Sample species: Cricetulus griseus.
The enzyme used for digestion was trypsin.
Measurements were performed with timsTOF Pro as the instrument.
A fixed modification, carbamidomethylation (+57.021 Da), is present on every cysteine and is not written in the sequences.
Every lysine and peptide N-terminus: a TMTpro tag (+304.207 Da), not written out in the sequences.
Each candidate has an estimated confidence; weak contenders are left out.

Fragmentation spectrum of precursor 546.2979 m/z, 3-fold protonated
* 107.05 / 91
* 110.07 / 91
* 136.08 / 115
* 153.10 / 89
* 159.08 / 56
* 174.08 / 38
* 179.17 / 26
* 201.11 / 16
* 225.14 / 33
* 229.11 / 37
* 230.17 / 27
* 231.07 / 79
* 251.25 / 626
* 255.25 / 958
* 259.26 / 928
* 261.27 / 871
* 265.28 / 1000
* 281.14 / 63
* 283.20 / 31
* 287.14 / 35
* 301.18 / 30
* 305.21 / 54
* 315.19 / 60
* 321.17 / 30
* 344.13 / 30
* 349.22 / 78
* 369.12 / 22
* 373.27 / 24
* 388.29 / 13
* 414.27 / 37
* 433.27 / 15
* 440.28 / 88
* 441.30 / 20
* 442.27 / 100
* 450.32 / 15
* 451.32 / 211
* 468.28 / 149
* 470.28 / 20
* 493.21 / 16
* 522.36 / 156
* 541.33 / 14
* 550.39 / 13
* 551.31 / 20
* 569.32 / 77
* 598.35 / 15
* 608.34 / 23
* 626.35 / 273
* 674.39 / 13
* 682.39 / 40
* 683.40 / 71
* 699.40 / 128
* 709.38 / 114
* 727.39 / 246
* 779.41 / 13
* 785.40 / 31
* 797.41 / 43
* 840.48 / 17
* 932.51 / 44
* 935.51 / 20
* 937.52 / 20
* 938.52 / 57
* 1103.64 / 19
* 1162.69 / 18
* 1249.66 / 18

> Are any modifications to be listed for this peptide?
No modification to report.

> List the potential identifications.
YTGTLDCAK
Probability: 0.99

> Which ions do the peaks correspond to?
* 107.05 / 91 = ?
* 110.07 / 91 = ?
* 136.08 / 115 = Imm-Y
* 153.10 / 89 = ?
* 159.08 / 56 = ?
* 174.08 / 38 = ?
* 179.17 / 26 = ?
* 201.11 / 16 = ?
* 225.14 / 33 = ?
* 229.11 / 37 = ?
* 230.17 / 27 = ?
* 231.07 / 79 = ?
* 251.25 / 626 = ?
* 255.25 / 958 = ?
* 259.26 / 928 = ?
* 261.27 / 871 = ?
* 265.28 / 1000 = ?
* 281.14 / 63 = ?
* 283.20 / 31 = ?
* 287.14 / 35 = ?
* 301.18 / 30 = ?
* 305.21 / 54 = whole tag
* 315.19 / 60 = ?
* 321.17 / 30 = ?
* 344.13 / 30 = ?
* 349.22 / 78 = ?
* 369.12 / 22 = ?
* 373.27 / 24 = ?
* 388.29 / 13 = ?
* 414.27 / 37 = ?
* 433.27 / 15 = ?
* 440.28 / 88 = a1+
* 441.30 / 20 = ?
* 442.27 / 100 = ?
* 450.32 / 15 = ?
* 451.32 / 211 = y1+
* 468.28 / 149 = b1+
* 470.28 / 20 = ?
* 493.21 / 16 = ?
* 522.36 / 156 = y2+
* 541.33 / 14 = a2+
* 550.39 / 13 = ?
* 551.31 / 20 = b2-H2O+
* 569.32 / 77 = b2+
* 598.35 / 15 = a3+
* 608.34 / 23 = b3-H2O+
* 626.35 / 273 = b3+
* 674.39 / 13 = ?
* 682.39 / 40 = y3+
* 683.40 / 71 = ?
* 699.40 / 128 = a4+
* 709.38 / 114 = b4-H2O+
* 727.39 / 246 = b4+
* 779.41 / 13 = y4-H2O+
* 785.40 / 31 = ?
* 797.41 / 43 = y4+
* 840.48 / 17 = b5+
* 932.51 / 44 = ?
* 935.51 / 20 = ?
* 937.52 / 20 = ?
* 938.52 / 57 = ?
* 1103.64 / 19 = ?
* 1162.69 / 18 = ?
* 1249.66 / 18 = ?

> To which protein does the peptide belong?
cAMP-dependent protein kinase type II-alpha regulatory subunit (H671_4g13289, A0A061I570), residues 154 to 162 (shared; other genes: 1).

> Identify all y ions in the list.
y1, y2, y3 and y4.

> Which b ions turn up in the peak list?
b1, b2, b3, b4 and b5.